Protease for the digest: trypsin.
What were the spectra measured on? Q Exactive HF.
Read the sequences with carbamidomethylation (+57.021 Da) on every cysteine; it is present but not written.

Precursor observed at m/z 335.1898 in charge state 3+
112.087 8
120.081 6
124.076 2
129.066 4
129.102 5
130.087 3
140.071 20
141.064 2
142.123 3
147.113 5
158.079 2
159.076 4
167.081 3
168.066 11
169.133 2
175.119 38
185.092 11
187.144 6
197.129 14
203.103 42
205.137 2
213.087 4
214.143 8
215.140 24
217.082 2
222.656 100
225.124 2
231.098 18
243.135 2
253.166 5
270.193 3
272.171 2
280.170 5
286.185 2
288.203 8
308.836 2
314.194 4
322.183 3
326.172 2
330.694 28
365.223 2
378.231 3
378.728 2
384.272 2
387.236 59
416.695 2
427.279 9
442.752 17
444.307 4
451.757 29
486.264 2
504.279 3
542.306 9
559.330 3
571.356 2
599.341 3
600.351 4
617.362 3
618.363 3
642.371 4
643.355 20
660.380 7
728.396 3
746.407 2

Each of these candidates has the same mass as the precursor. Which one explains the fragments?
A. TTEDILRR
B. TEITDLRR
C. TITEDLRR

Best fit: B

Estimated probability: 99%
Explained peaks:
* 222.656 = y3++
* 387.236 = y6++
* 203.103 = a2
* 175.119 = y1
* 451.757 = y7++
* 330.694 = y5++
* 215.140 = int. IT
* 643.355 = y5-NH3
* 231.098 = b2
* 442.752 = y7-H2O++
* 197.129 = int. IT-H2O
* 427.279 = y3-NH3
* 542.306 = y4-NH3
* 214.143 = y3-NH3++
* 112.087 = immonium R-NH3
* 660.380 = y5
* 187.144 = int. IT-CO
* 280.170 = y4++
* 642.371 = y5-H2O
* 213.087 = b2-H2O
* 444.307 = y3
* 314.194 = y2-NH3
* 559.330 = y4
* 378.231 = y6-H2O++
* 270.193 = int. LR
* 322.183 = y5-NH3++
* 486.264 = int. TDLR
* 243.135 = int. EI
* 326.172 = b3-H2O
* 225.124 = int. EI-H2O
* 217.082 = int. TD